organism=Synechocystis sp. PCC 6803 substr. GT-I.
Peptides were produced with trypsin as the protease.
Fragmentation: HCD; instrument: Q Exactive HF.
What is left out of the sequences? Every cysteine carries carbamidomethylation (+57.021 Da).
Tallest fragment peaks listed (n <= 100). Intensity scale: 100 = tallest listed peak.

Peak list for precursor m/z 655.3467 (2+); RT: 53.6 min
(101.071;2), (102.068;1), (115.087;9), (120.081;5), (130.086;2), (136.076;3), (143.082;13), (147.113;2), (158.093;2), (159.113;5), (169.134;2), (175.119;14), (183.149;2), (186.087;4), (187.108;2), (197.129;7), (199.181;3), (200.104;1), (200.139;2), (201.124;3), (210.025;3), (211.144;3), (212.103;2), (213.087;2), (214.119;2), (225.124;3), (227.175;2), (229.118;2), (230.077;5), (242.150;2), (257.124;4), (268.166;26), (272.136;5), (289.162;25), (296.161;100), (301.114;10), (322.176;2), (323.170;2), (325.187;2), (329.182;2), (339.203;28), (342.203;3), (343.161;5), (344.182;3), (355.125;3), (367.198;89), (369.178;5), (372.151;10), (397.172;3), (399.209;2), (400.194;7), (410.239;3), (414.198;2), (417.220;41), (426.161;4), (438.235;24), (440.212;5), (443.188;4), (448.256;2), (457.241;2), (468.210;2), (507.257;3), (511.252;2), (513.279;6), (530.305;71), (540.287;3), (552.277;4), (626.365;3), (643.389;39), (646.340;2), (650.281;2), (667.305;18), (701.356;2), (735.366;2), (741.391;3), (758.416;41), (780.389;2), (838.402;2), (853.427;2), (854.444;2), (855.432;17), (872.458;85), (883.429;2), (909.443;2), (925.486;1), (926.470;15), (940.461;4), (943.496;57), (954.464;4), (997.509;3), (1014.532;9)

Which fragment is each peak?
101.07 [Q immonium] | 115.09 [int. AA-CO] | 143.08 [int. AA] | 158.09 [y1-NH3] | 175.12 [y1] | 186.09 [int. AN] | 197.13 [a2] | 199.18 [int. IL-CO] | 201.12 [int. DI-CO] | 214.12 [int. AAA] | 225.12 [b2] | 227.18 [int. IL] | 229.12 [int. DI] | 230.08 [int. ND] | 242.15 [int. LQ] | 257.12 [int. AAN] | 268.17 [a3] | 272.14 [y2-NH3] | 289.16 [y2] | 296.16 [b3] | 301.11 [int. AND] | 339.20 [a4] | 342.20 [int. DIL] | 343.16 [int. NDI] | 367.20 [b4] | 372.15 [int. AAND] | 399.21 [y3-H2O] | 400.19 [y3-NH3] | 410.24 [a5] | 414.20 [int. ANDI] | 417.22 [y3] | 438.24 [b5] | 513.28 [y4-NH3] | 530.31 [y4] | 552.28 [b6] | 626.37 [y5-NH3] | 643.39 [y5] | 646.34 [precursor-H2O^2] | 650.28 [b7-NH3] | 667.31 [b7] | 741.39 [y6-NH3] | 758.42 [y6] | 780.39 [b8] | 854.44 [y7-H2O] | 855.43 [y7-NH3] | 872.46 [y7] | 925.49 [y8-H2O] | 926.47 [y8-NH3] | 943.50 [y8] | 997.51 [y9-NH3] | 1014.53 [y9]

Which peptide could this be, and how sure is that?
  (-17.03)-QLAAANDILQNR (prob. 99%)

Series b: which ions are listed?
b2, b3, b4, b5, b6, b7 and b8.